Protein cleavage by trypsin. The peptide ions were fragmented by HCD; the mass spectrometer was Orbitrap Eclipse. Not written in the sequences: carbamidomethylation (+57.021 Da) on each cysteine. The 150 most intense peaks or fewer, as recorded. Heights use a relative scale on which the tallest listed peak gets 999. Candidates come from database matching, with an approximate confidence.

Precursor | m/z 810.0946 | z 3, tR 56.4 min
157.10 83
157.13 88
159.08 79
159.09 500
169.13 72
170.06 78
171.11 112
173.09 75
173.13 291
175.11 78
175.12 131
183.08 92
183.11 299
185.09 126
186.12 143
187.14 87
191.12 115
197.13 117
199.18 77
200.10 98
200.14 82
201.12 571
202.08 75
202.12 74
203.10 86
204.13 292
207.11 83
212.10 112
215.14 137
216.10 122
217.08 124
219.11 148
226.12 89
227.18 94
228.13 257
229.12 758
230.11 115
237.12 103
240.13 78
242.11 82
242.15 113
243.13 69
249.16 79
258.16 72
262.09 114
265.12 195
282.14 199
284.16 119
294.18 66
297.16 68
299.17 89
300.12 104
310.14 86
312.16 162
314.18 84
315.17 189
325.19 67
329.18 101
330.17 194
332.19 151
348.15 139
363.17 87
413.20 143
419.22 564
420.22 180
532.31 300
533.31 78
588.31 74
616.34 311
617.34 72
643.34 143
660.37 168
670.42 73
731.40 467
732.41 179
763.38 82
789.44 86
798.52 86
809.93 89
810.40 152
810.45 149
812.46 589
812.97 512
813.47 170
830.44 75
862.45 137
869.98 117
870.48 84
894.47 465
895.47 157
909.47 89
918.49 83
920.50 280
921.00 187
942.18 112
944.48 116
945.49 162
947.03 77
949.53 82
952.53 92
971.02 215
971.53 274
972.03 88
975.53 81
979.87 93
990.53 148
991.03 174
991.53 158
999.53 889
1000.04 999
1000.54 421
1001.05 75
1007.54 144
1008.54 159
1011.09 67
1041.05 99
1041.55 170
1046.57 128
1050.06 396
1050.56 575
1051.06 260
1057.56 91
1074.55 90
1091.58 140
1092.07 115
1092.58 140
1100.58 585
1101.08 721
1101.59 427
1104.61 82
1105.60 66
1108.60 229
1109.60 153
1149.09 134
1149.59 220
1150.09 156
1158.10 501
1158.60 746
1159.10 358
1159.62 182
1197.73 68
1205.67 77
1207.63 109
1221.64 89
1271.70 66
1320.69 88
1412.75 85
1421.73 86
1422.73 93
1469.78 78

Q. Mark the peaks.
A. y2 (204.13); y3 (332.19); y4 (419.22); y5 (532.31); y6 (660.37); y7 (731.40); y8 (894.47); y9 (1007.54); y10 (1108.60); y14²⁺ (812.46); y15²⁺ (869.98); y16²⁺ (920.50); y17²⁺ (971.02); y18²⁺ (999.53); y19²⁺ (1050.06); y20²⁺ (1100.58); y21²⁺ (1158.10); b2 (229.12); b3 (330.17); b13 (1421.73); y2-H2O (186.12); y3-H2O (314.18); y3-NH3 (315.17); y6-NH3 (643.34); y9-NH3 (990.53); y10-NH3 (1091.58); y19-H2O²⁺ (1041.05); y19-NH3²⁺ (1041.55); y21-H2O²⁺ (1149.09); y21-NH3²⁺ (1149.59); b3-H2O (312.16); b4-H2O (413.20); a2 (201.12); int(TG) (159.08); int(TT-CO) (175.11); int(TT-H2O) (185.09); int(TL-CO) (187.14); int(TL-H2O) (197.13); int(AQ) (200.10); int(TT) (203.10); int(TL) (215.14); int(SQ) (216.10); int(DT) (217.08); int(QL) (242.15); int(QLS) (329.18); int(YAQ) (363.17); y4 isotope (420.22); y5 isotope (533.31); y7 isotope (732.41); y14²⁺ isotope (812.97); y14²⁺ 2nd isotope (813.47); y15²⁺ isotope (870.48); y8 isotope (895.47); y16²⁺ isotope (921.00); y17²⁺ isotope (971.53); y17²⁺ 2nd isotope (972.03); y9-NH3 isotope (991.53); y18²⁺ isotope (1000.04); y18²⁺ 2nd isotope (1000.54); y9 isotope (1008.54); y19²⁺ isotope (1050.56); y19²⁺ 2nd isotope (1051.06); y10-NH3 isotope (1092.58); y20²⁺ isotope (1101.08); y20²⁺ 2nd isotope (1101.59); y10 isotope (1109.60); y21-NH3²⁺ isotope (1150.09); y21²⁺ isotope (1158.60); y21²⁺ 2nd isotope (1159.10); b13 isotope (1422.73)

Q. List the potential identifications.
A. IDTTGTTDLRVFTLYAQLSQGK
Confidence: secure

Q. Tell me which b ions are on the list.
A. b2, b3 and b13.

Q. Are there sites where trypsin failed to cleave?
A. Yes: after R10 (1 in all).